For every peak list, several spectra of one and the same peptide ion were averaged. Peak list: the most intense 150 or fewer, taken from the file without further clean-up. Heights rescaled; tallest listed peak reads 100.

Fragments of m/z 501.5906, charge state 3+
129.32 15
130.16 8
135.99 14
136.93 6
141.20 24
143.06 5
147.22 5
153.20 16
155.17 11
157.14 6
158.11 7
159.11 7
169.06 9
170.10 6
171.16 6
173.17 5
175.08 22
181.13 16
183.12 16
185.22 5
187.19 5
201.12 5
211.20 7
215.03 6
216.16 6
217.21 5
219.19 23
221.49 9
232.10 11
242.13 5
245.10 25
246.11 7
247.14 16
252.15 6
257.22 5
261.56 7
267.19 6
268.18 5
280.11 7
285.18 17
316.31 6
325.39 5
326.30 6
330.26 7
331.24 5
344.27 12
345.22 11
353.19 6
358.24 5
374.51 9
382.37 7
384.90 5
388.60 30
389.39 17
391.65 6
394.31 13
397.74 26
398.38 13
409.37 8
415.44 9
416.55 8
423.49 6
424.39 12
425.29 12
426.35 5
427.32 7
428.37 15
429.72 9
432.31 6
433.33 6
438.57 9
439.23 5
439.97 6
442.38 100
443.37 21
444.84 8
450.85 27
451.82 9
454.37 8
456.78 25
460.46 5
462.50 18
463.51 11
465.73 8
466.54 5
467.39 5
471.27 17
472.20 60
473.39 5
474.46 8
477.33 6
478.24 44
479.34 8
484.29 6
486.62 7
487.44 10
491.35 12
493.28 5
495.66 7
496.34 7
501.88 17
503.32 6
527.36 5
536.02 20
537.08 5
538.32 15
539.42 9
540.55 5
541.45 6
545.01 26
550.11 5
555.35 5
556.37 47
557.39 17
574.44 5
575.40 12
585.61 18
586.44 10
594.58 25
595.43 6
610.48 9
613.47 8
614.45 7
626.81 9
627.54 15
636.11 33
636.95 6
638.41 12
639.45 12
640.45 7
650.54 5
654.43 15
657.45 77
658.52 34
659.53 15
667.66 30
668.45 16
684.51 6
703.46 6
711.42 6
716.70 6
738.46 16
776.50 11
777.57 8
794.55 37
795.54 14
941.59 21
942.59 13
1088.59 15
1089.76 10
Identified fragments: 141.20 a2 | 157.14 y1-H2O | 175.08 y1 | 232.10 y2 | 397.74 y7²⁺ | 425.29 y4-NH3 | 442.38 y4 | 443.37 y4 iso1 | 471.27 y8²⁺ | 478.24 y12³⁺ | 545.01 y9²⁺ | 556.37 y5 | 557.39 y5 iso1 | 594.58 y10²⁺ | 627.54 b11-H2O²⁺ | 636.11 b11²⁺ | 657.45 y6 | 658.52 y6 iso1 | 794.55 y7 | 795.54 y7 iso1 | 941.59 y8 | 942.59 y8 iso1 | 1088.59 y9 | 1089.76 y9 iso1
Likeliest peptide: APM(+15.99)VFFHTNPLGR
Match probability: 99%
PTMs: oxidation on M3
Explained intensity: 35%
Backbone bonds with an ion: 10 of 12
Order taken from the database: P2-M3, P10-L11

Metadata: The sample analysed here came from Zea mays. Peptides were fragmented with HCD. Fragment masses are of low resolution, good to about 0.5 m/z.